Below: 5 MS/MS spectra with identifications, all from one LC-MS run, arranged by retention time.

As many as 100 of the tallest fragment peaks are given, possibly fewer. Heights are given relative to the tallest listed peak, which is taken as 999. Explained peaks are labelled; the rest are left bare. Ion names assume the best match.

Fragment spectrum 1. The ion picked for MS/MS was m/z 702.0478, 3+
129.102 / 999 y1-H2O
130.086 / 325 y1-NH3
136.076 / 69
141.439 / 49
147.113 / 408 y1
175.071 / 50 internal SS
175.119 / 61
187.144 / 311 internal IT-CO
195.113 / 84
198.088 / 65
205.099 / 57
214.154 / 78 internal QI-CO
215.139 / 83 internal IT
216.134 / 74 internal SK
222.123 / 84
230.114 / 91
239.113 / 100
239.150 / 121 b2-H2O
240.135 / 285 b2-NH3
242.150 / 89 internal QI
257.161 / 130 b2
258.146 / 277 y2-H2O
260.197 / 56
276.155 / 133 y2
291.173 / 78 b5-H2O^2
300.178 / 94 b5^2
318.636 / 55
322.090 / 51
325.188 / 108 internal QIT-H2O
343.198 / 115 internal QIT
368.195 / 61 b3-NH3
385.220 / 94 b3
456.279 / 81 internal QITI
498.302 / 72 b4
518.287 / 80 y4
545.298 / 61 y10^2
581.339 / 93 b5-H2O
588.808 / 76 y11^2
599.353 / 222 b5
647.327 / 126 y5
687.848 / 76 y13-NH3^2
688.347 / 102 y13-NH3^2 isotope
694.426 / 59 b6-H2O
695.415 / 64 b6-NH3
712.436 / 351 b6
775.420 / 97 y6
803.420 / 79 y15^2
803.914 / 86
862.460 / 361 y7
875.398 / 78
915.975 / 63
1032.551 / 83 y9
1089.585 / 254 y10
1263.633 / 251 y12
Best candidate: KQQITIQSSGGLSKEEIEK as its M+1 isotope (almost certain, 99%)
Calculated mass: 2102.1219 Da
Source protein: Heat shock protein 70 (PF3D7_1134000, Q8II24)
Order not shown by the fragments: K1-Q2, G11-L12, E16-I17

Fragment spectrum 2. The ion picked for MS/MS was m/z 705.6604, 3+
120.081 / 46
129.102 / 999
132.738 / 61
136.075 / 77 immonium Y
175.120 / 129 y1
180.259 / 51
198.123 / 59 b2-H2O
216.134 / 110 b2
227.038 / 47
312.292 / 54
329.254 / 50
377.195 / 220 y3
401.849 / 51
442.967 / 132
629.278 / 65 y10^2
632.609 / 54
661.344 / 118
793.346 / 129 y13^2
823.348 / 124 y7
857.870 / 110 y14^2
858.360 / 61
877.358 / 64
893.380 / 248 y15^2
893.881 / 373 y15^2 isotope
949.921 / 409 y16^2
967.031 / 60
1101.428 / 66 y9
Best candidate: SKLAEQAERYDEMADAMR as its M+1 isotope (almost certain, 99%)
Calculated mass: 2112.9568 Da
Source protein: 14-3-3 protein I (14-3-3I, C0H4V6)
Order not shown by the fragments: S1-K2, Q6-E8, Y10-D11, E12-D15, A16-M17

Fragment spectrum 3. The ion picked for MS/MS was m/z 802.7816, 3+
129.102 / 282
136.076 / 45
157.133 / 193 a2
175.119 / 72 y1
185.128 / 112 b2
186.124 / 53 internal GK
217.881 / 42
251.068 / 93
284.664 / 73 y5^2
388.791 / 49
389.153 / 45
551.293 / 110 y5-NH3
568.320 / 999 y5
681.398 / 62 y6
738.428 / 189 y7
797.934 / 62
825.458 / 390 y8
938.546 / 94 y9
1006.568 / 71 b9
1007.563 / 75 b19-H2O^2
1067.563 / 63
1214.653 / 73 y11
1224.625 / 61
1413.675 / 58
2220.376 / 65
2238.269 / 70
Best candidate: ALTKDNHLLGKFELSGIPPAQR as its M+1 isotope (highly likely, 90%)
Calculated mass: 2404.3227 Da
Order not shown by the fragments: A1-L2, T3-L9, G10-K11, F12-E13, P18-Q21

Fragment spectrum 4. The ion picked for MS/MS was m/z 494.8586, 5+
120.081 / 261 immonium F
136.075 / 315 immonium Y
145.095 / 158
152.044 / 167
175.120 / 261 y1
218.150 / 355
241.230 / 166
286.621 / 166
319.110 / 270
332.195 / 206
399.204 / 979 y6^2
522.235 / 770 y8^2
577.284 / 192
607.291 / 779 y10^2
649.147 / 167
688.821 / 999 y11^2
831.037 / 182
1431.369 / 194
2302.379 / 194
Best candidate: LFGHLILTTPYGIMDHEEARR as its M+1 isotope (highly likely, 90%)
Calculated mass: 2468.2634 Da
Source protein: 40S ribosomal protein S15A, putative (PF3D7_0316800, O77395)
Order not shown by the fragments: L1-P10, G12-I13, M14-D15, H16-R20

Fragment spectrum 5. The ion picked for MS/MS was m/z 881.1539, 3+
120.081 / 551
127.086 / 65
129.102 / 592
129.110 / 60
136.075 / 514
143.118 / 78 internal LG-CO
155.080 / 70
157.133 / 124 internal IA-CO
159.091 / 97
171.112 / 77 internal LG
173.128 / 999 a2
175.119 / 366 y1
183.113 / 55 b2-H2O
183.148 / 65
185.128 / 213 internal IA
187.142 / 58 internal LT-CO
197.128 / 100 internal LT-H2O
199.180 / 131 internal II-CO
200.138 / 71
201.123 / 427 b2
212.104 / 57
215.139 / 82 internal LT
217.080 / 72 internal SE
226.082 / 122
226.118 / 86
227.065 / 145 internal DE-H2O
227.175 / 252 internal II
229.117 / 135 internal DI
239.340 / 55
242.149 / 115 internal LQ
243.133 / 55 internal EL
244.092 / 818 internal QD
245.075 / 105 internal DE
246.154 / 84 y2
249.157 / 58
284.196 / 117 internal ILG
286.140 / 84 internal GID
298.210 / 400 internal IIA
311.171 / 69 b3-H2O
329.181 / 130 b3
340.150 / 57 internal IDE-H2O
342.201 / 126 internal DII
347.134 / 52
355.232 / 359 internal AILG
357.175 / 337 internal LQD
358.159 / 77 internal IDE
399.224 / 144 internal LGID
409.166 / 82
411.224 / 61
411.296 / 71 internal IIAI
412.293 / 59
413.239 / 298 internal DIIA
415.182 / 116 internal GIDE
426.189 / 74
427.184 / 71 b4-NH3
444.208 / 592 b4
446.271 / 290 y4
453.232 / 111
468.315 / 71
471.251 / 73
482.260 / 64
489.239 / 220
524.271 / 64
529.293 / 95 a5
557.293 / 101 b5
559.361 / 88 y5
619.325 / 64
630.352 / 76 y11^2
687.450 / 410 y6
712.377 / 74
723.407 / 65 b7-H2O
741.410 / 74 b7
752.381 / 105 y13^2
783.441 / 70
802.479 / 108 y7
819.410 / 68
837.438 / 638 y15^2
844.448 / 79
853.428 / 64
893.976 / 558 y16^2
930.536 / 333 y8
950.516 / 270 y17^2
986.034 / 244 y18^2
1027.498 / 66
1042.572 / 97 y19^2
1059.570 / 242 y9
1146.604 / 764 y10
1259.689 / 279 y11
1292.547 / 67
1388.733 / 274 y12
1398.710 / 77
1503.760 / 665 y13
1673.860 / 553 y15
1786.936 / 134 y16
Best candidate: SLQDIIAILGIDELSEQDKLTVAR as its M+1 isotope (almost certain, 99%)
Calculated mass: 2639.4382 Da
Source protein: ATP synthase subunit beta (PF3D7_1235700, Q8I0V2)
Order not shown by the fragments: S1-L2, G10-I11, T21-V22

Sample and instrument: In terms of species, the sample is from Plasmodium falciparum 3D7. Sample conditions: material: infected red blood cells, mid-trophozoite stage; genotype: PTP7-GFP endogenous tag; treatment: GFP-Trap pull-down of PTP7-GFP; time: mid-trophozoite stage; medium: RPMI 1640 with human serum and AlbuMAX II, human red blood cells; extract: co-immunoprecipitation eluate (GFP-Trap). The digesting enzyme was trypsin. The data come from Q Exactive HF.